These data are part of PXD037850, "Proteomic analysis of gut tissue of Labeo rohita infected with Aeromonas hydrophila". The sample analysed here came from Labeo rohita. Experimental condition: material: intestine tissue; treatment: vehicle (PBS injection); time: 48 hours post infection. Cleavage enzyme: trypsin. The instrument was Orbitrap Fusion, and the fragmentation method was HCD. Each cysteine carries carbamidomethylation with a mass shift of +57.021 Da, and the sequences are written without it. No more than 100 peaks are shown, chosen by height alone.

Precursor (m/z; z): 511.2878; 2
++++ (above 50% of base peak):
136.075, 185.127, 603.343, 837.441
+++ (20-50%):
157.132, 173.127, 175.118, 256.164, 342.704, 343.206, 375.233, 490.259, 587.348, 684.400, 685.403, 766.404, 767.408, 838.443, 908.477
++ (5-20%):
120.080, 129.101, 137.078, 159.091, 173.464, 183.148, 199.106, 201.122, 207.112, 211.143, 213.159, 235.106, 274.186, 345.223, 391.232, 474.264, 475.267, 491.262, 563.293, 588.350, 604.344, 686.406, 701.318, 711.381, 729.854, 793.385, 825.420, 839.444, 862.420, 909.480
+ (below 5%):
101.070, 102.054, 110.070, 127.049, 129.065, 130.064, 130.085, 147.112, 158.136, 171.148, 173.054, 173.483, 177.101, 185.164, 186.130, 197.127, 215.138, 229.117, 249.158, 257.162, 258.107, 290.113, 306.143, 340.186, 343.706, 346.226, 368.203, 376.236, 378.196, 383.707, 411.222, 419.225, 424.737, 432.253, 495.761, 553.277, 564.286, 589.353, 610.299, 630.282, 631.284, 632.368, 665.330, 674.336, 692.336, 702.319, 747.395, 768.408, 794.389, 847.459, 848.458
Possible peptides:
1. LAAYIDTVR (99%)
Modifications: none
Molecular formula: C46H76N12O14
Precursor error: +0.6 ppm
Bond coverage: 8 of 8
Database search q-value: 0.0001
Precursor neutral mass: 1020.561 Da
Stretches of unproven order: none
Assignments: y1 at 175.118, y2 at 274.186, y3 at 375.233, y4 at 490.259, y5 at 603.343, y6 at 766.404, y6(2+) at 383.707, y7 at 837.441, y8 at 908.477, b2 at 185.127, b3 at 256.164, b4 at 419.225, y2-17 at 257.162, a2 at 157.132, a4 at 391.232, int. TV-28 at 173.127, int. TV at 201.122, int. AY-28 at 207.112, int. ID at 229.117, int. AY at 235.106, int. AAY at 306.143, immonium Y at 136.075, immonium Y isotope at 137.078, a2 isotope at 158.136, b2 isotope at 186.130, y3 isotope at 376.236, y4 isotope at 491.262, y5 isotope at 604.344, y6 isotope at 767.408, y6 2nd isotope at 768.408, y7 isotope at 838.443, y7 2nd isotope at 839.444, y8 isotope at 909.480
Further peaks fit a co-eluting peptide: GDYPLEAVR, 2+, precursor 510.26. Ions: b2 at 173.054, y3 at 345.223, y4 at 474.264, y5 at 587.348, y6 at 684.400, y7 at 847.459